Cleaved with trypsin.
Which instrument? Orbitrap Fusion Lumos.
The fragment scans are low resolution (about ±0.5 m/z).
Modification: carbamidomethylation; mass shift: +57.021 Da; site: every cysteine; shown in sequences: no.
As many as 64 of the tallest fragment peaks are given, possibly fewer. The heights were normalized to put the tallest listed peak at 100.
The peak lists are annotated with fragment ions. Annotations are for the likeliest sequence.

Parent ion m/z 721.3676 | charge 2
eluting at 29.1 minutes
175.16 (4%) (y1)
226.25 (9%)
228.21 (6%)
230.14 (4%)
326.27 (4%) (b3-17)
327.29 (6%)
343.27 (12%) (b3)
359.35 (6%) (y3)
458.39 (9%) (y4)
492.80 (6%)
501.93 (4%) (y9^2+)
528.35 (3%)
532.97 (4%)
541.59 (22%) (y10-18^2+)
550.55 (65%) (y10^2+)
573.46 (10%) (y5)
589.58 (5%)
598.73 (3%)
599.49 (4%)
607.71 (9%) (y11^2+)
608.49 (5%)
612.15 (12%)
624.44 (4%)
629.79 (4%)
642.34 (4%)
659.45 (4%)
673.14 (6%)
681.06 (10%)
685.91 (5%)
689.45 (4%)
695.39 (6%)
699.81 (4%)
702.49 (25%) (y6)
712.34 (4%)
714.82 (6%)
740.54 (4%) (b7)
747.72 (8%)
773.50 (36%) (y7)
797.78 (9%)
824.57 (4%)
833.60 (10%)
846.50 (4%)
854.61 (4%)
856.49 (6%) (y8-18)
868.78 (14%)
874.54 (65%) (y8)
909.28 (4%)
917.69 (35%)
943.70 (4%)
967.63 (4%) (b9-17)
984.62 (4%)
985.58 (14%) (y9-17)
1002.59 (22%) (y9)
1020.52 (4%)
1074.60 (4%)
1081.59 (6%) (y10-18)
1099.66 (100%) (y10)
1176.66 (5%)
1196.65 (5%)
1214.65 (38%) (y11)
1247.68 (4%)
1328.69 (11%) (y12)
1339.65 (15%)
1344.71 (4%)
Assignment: INDPQTAEDVLAR
Certainty: secure, 99%
Close rivals: none in contention
Modified residues: none
Calculated mass: 1440.7209 Da
Precursor mass error: -0.2 ppm
Matched intensity: 64%
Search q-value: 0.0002
Precursor neutral mass: 1440.721 Da
Order not fixed by the main ion series: L11-A12